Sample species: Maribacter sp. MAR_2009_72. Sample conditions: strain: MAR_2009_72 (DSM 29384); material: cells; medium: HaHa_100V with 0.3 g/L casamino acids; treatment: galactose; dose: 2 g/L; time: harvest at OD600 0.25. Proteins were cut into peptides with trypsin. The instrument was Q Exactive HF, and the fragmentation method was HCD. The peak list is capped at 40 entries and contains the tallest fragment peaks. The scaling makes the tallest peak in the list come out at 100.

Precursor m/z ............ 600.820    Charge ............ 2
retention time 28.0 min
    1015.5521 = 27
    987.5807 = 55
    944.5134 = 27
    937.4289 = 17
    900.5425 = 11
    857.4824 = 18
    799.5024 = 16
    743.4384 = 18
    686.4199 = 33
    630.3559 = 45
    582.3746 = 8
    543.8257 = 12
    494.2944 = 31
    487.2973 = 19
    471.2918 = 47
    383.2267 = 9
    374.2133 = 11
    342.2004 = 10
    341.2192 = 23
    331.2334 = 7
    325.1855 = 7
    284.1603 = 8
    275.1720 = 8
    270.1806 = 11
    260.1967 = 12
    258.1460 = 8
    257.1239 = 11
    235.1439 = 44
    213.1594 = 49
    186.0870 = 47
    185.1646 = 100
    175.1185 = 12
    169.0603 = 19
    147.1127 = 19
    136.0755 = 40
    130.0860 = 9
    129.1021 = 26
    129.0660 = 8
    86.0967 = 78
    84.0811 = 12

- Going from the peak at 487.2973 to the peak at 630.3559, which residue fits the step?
  The step is 143.0586; glutamate (E) with methylation has residue mass 143.0582 and matches it.

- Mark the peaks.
  y(1) (175.1185) | y(3) (374.2133) | y(4) (487.2973) | y(5) (630.3559) | y(6) (743.4384) | y(7) (857.4824) | y(8) (944.5134) | y(9) (1015.5521) | b(2) (186.0870) | b(3) (257.1239) | b(2)-17 (169.0603) | imm L/I (86.0967)

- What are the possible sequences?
  1. GQASNIE(me)IQAR: probable, 90%